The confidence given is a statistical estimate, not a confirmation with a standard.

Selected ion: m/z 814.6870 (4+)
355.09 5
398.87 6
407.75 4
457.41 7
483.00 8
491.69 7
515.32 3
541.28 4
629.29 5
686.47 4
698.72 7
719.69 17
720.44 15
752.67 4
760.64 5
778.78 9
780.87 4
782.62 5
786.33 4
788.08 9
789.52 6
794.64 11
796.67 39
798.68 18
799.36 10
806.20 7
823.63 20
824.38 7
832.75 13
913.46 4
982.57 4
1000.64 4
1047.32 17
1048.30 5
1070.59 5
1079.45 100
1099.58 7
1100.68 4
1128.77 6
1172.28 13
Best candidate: none found
Measured neutral mass: 3254.719 Da

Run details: The sample is from Saccharomyces cerevisiae. Reduction (TCEP), alkylation (iodoacetamide), chloroform-methanol cleanup, trypsin digestion, Sep-Pak desalting, TMT 2-plex labelling, basic-pH C18 fractionation into super-fractions, nano-LC C18 on Orbitrap Fusion/Lumos with CID MS2 ion trap and SPS-HCD MS3 (multinotch). Sample conditions: run type: fraction series; method: TMT 2-plex, multinotch SPS-MS3, Orbitrap Fusion; fraction: super-fraction 5. MS2 resolution: low (0.5 m/z tolerance).